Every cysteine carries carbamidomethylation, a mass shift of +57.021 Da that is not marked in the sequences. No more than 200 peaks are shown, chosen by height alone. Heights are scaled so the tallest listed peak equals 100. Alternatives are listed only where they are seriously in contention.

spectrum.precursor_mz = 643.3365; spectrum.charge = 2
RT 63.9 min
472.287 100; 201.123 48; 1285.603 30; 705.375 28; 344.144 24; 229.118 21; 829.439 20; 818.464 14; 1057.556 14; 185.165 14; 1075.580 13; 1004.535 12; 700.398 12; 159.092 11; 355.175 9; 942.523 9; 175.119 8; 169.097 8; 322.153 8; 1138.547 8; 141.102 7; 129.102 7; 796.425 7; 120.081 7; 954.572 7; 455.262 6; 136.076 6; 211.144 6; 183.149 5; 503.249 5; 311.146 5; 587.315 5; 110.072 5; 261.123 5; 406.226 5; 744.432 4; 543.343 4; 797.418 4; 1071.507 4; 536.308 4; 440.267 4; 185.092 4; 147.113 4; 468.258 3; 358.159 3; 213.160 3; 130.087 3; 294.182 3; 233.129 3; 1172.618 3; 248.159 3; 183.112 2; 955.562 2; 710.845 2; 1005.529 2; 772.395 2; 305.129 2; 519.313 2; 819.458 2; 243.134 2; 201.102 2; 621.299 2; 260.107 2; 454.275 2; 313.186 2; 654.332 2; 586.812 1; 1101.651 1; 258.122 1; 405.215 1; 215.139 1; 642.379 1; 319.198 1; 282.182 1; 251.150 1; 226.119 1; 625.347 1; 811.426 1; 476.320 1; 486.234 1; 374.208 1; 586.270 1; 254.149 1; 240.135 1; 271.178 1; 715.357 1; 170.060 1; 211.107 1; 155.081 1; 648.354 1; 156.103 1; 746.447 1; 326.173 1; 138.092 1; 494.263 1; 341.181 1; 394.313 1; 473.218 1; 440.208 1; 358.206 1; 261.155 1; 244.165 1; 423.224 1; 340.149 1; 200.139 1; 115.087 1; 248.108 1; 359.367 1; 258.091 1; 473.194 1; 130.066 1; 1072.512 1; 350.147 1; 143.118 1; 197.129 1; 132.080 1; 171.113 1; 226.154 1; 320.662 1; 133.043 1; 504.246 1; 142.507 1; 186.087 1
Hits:
  DLDLELDPSIR [0.99]
Chemical formula: C55H92N14O21
Cleavages seen: 7 of 10
Protein match: Uncharacterized protein LOC725148 (725148, A0A7M7H0E8)
Residues: 76-86
Taxon: Apis mellifera
Measured neutral mass: 1284.658 Da
Order not fixed by the main ion series: D1-L2, P8-I10
Fragment ions:
175.119	y1+
472.287	y4+
587.315	y5+
700.398	y6+
829.439	y7+
942.523	y8+
1057.556	y9+
229.118	b2+
344.144	b3+
586.270	b5+
271.178	y2-NH3+
358.206	y3-NH3+
454.275	y4-H2O+
455.262	y4-NH3+
811.426	y7-H2O+
211.107	b2-H2O+
201.123	a2+
185.092	internal PS
215.139	internal LE-CO
243.134	internal LE
326.173	internal LDP
340.149	internal DLE-H2O
358.159	internal DLE
Likely also present: IPAWIGELSATK (2+, m/z 643.36): y1+ 147.113, b2+ 211.144, y2+ 248.159, b3+ 282.182, y3+ 319.198, y4+ 406.226, b4+ 468.258, y5+ 519.313, y6+ 648.354, y7+ 705.375, y8+ 818.464, y9+ 1004.535, y10+ 1075.580

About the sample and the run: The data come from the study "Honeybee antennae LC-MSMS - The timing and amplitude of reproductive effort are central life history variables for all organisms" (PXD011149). In terms of species, the sample is from Apis mellifera. The proteins were cleaved with trypsin. Acquired on Q Exactive.